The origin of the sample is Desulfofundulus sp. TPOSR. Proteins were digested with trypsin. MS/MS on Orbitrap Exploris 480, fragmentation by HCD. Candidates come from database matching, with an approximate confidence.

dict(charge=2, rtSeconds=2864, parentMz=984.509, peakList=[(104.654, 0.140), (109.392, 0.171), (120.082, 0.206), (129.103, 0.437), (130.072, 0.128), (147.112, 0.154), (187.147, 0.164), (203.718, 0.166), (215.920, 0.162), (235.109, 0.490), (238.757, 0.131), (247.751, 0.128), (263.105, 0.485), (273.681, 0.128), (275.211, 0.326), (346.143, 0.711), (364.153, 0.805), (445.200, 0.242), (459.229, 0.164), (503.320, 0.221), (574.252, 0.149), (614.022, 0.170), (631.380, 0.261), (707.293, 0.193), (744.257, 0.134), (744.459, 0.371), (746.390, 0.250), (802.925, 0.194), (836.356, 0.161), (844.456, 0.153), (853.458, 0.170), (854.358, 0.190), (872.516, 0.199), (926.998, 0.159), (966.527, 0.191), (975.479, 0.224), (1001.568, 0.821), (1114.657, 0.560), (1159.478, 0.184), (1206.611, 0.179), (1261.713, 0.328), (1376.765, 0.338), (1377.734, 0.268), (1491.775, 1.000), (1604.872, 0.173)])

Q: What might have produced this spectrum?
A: DFTLDDFLEQLQEVKK 0.99

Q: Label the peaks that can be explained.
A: 1491.78 = y12 | 1001.57 = y8 | 364.15 = b3 | 346.14 = b3-H2O | 1114.66 = y9 | 235.11 = a2 | 263.11 = b2 | 129.10 = y1-H2O | 744.46 = y6 | 1376.77 = y11 | 1261.71 = y10 | 275.21 = y2 | 631.38 = y5 | 746.39 = y12^2 | 975.48 = precursor-H2O^2 | 503.32 = y4 | 120.08 = immonium F | 872.52 = y7 | 802.93 = y13^2 | 707.29 = b6 | 854.36 = b7 | 1604.87 = y13 | 853.46 = y14^2 | 459.23 = b4-H2O | 836.36 = b7-H2O | 927.00 = y15^2 | 147.11 = y1 | 844.46 = y14-H2O^2 | 574.25 = b5-H2O

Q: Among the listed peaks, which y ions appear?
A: y1, y2, y4, y5, y6, y7, y8, y9, y10, y11, y12, y13, y14 and y15.

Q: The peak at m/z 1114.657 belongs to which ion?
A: Ion: y9. m/z: 1114.657. Corresponds to the last 9 residues (LEQLQEVKK), charge 1+.